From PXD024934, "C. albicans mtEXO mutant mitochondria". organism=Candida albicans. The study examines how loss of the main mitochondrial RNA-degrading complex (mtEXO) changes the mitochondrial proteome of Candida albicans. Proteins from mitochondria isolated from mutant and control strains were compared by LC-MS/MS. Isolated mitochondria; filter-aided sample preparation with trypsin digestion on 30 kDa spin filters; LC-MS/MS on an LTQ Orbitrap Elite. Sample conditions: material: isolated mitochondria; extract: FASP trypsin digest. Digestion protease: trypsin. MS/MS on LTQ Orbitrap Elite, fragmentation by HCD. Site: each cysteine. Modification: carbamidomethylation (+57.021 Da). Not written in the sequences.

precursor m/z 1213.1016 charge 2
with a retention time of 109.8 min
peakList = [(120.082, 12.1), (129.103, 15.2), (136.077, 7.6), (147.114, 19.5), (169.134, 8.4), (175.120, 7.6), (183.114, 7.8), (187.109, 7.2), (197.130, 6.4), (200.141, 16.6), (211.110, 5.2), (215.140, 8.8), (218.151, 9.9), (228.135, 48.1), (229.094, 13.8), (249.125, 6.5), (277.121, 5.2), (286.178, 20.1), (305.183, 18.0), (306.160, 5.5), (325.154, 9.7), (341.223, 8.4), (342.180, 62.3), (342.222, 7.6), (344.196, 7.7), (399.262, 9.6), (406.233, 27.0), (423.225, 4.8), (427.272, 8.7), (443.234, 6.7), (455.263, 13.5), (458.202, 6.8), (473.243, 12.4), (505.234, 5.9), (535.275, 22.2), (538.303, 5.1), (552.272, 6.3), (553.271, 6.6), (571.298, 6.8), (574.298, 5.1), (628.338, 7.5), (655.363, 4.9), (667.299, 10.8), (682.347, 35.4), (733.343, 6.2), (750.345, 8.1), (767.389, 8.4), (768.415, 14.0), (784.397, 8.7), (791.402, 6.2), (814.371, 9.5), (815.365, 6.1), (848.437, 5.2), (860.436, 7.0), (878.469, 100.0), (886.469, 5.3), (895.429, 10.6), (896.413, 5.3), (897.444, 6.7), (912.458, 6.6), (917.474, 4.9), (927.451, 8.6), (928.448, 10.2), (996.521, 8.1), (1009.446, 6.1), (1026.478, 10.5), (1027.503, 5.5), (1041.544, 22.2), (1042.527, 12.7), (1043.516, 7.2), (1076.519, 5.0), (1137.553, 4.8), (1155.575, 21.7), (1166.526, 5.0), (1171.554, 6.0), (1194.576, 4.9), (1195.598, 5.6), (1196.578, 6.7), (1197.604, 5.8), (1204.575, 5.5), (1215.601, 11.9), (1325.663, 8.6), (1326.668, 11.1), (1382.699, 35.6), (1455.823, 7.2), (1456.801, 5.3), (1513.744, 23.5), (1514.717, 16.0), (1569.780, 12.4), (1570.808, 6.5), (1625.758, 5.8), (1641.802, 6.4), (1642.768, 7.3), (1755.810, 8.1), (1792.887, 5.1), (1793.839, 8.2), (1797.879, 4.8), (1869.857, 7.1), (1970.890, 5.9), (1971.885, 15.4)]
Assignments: 147.114 [y1 +K] | 218.151 [y2 +A] | 305.183 [y3 +S] | 406.233 [y4 +T] | 535.275 [y5 +E] | 682.347 [y6 +F] | 878.469 [y8 +PV] | 1041.544 [y9 +Y] | 1155.575 [y10 +N] | 1325.663 [y12 +GL] | 1382.699 [y13 +G] | 1513.744 [y14 +M] | 1641.802 [y15 +Q] | 1042.527 [y19++] | 228.135 [b2 +LN] | 342.180 [b3 +N] | 455.263 [b4 +I] | 784.397 [b7 +TNN] | 912.458 [b8 +Q] | 129.103 [y1-H2O] | 1137.553 [y10-H2O] | 211.110 [b2-NH3] | 325.154 [b3-NH3] | 538.303 [b5-H2O] | 895.429 [b8-NH3] | 1026.478 [b9-NH3] | 200.141 [a2] | 427.272 [a4] | 1204.575 [parent-NH3++] | 169.134 [int. PV-CO] | 197.130 [int. PV] | 215.140 [int. IT] | 229.094 [int. NN] | 249.125 [int. FE-CO] | 277.121 [int. FE] | 344.196 [int. PVF] | 458.202 [int. TNNQ] | 473.243 [int. PVFE] | 120.082 [imm. F] | 136.077 [imm. Y] | 1326.668 [y12 M+1]
Peptide: LNNITNNQMGGLNYPVFETSAK
Estimated probability: 0.99
Modifications: none
Matched intensity: 61%
Backbone bonds with an ion: 16 of 21
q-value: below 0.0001
Measured neutral mass: 2424.189 Da
Stretches of unproven order: L1-N2, T5-N7, G11-L12, P15-V16